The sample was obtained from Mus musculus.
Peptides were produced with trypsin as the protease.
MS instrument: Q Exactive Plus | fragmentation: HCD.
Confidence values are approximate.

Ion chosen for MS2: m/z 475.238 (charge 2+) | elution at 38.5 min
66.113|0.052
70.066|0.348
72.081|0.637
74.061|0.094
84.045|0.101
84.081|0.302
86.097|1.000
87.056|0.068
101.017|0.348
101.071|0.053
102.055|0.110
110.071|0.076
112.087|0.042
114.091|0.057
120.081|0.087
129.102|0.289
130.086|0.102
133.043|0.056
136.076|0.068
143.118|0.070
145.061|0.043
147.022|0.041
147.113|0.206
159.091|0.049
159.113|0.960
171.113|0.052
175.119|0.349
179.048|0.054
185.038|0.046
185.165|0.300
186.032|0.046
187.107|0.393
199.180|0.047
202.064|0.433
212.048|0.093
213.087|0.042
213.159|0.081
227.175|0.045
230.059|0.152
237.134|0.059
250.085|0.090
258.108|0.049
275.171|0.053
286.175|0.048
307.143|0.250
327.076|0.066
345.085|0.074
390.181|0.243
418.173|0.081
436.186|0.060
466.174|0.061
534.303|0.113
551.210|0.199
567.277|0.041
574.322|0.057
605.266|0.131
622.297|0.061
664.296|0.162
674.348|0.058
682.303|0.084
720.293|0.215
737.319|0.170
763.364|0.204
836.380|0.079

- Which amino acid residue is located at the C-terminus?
  K = lysine.

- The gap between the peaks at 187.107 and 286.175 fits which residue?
  Gap 99.068: valine (V), residue mass 99.068.

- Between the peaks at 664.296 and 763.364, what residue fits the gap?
  Subtraction gives 99.068, which matches the residue mass of valine (V) (99.068).

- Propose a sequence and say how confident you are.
    SVVIDEC[Carbamidomethyl]K (0.99)

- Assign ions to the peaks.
  147.113: y1, 307.143: y2, 436.186: y3, 551.210: y4, 664.296: y5, 763.364: y6, 187.107: b2, 286.175: b3, 129.102: y1-H2O, 130.086: y1-NH3, 418.173: y3-H2O, 159.113: a2, 185.165: int. VI-CO, 213.159: int. VI, 72.081: imm(V), 84.045: imm(E-H2O), 84.081: imm(K-NH3), 86.097: imm(L/I), 102.055: imm(E), 133.043: imm(C(cam))

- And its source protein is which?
  Excitatory amino acid transporter 2 (Slc1a2, P43006), residues 542 to 549; it is shared, with other genes numbering 1.